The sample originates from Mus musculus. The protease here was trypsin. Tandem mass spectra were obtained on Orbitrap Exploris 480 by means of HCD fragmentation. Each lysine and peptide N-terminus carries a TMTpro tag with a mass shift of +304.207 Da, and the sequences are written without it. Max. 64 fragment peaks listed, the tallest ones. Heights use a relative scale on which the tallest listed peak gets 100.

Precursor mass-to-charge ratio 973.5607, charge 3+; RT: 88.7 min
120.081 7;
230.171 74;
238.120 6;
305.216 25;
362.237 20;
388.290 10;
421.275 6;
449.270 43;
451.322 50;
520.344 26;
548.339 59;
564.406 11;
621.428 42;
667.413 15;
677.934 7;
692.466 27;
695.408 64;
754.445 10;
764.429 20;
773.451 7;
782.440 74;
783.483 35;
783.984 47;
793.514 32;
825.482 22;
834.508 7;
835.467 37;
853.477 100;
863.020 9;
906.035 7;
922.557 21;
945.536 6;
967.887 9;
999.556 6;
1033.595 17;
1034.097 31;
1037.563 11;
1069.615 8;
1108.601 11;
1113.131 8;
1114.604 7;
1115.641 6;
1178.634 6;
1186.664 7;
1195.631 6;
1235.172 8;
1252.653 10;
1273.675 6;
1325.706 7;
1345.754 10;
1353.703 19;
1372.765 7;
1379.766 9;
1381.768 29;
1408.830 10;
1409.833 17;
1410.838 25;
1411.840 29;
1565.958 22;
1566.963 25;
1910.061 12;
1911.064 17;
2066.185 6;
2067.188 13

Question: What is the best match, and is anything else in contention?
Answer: GSVFSAPSASGTPNKETAGLK - 0.99

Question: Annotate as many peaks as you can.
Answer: 451.322 = y1 | 564.406 = y2 | 621.428 = y3 | 692.466 = y4 | 793.514 = y5 | 922.557 = y6 | 677.934 = y7²⁺ | 1565.958 = y9 | 783.483 = y9²⁺ | 906.035 = y12²⁺ | 2066.185 = y15 | 1033.595 = y15²⁺ | 362.237 = b1 | 449.270 = b2 | 548.339 = b3 | 695.408 = b4 | 782.440 = b5 | 853.477 = b6 | 1037.563 = b8 | 1108.601 = b9 | 1195.631 = b10 | 1252.653 = b11 | 1353.703 = b12 | 764.429 = b5-H2O | 835.467 = b6-H2O | 421.275 = a2 | 520.344 = a3 | 667.413 = a4 | 754.445 = a5 | 825.482 = a6 | 1325.706 = a12 | 967.887 = prec-NH3³⁺ | 773.451 = PNKE internal | 945.536 = PNKETA internal | 120.081 = Imm-F | 305.216 = whole tag | 783.984 = y9²⁺ iso1 | 1034.097 = y15²⁺ iso1 | 1566.963 = y9 iso1 | 2067.188 = y15 iso1

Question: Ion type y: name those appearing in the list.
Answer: y1, y2, y3, y4, y5, y6, y7, y9, y12 and y15.

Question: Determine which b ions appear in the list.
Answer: b1, b2, b3, b4, b5, b6, b8, b9, b10, b11 and b12.

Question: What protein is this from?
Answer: Caldesmon 1 (Cald1, E9QA15), residues 694 to 714.